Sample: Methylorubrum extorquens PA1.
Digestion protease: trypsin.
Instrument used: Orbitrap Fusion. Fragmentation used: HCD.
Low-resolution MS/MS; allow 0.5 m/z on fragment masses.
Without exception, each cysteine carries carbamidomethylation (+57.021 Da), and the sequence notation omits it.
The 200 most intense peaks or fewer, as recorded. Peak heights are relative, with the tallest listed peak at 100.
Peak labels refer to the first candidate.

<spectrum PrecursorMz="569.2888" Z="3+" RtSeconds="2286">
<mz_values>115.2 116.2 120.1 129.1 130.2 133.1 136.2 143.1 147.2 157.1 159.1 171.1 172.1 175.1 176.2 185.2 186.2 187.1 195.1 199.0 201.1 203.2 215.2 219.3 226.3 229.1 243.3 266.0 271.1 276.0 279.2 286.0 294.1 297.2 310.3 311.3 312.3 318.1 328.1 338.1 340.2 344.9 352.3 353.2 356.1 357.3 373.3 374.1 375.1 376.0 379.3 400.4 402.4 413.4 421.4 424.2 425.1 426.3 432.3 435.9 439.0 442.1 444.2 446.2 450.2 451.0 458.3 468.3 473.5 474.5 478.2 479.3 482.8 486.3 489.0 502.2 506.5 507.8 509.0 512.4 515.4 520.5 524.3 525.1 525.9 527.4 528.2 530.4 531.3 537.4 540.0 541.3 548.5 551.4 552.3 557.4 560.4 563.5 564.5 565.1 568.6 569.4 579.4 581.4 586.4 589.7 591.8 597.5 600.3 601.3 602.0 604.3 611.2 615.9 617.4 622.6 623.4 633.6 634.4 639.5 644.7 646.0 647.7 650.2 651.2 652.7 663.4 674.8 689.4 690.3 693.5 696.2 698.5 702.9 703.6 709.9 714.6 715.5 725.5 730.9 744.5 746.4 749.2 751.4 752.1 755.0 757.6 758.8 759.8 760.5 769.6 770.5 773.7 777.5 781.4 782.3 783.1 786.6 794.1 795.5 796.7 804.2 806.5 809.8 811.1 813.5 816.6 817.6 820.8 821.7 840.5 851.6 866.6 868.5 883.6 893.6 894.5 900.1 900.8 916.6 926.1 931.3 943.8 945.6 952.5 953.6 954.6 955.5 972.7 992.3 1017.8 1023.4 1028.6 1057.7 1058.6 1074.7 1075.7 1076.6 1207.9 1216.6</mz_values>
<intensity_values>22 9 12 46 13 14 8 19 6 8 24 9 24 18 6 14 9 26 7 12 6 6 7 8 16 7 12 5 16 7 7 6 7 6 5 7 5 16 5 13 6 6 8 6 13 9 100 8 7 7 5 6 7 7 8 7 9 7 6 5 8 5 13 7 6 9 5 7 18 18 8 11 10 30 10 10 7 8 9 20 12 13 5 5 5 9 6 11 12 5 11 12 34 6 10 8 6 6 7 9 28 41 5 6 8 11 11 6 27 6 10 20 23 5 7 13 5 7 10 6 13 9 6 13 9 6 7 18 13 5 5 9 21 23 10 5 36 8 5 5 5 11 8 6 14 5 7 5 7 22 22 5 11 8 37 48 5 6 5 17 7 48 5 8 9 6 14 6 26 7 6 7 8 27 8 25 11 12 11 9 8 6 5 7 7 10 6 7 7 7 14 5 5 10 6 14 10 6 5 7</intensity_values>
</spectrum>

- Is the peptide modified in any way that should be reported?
  No modification to report.

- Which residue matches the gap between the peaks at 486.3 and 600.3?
  A residue mass of 114.0, that of asparagine (N), matches the observed gap of 114.0.

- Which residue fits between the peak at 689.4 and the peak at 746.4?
  They sit 57.0 apart, and that matches glycine (G) (residue mass 57.0).

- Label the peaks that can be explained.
  175.1 [y1 +R] | 373.3 [y3 +PT] | 486.3 [y4 +I] | 600.3 [y5 +N] | 714.6 [y6 +N] | 813.5 [y7 +V] | 1074.7 [y10 +GGF] | 702.9 [y13++ +SDK] | 760.5 [y14++ +D] | 804.2 [y15++ +S] | 187.1 [b2 +VS] | 689.4 [b7] | 746.4 [b8 +G] | 893.6 [b9 +F] | 159.1 [a2] | 602.0 [y11++ or b12-H2O++] | 120.1 [F immonium] | 601.3 [y5 isotope] | 690.3 [b7 isotope] | 715.5 [y6 isotope] | 894.5 [b9 isotope] | 1075.7 [y10 isotope]

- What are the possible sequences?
  VSDSDKGGFVNNIPTR
Conf.: 0.99

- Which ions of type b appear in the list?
  b2, b7, b8 and b9.

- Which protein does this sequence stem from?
  Porin (KEC54_17605, A0A1P8QSD2), residues 520 to 535.